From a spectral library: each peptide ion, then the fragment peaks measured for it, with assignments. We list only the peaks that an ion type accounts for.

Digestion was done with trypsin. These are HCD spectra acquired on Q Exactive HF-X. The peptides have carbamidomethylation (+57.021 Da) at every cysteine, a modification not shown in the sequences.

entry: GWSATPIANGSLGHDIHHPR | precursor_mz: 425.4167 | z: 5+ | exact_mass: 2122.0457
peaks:
159.092/29 = imm(W)
175.119/90 = y1
216.115/53 = a2
244.108/37 = b2
272.172/100 = y2
409.232/52 = y3
456.232/27 = y7++
484.745/50 = y8++
541.289/35 = y9++
546.289/36 = y4
613.312/50 = y11++
659.382/24 = y5
670.332/30 = y12++
705.854/35 = y13++
774.397/40 = y6
Match confidence: 99%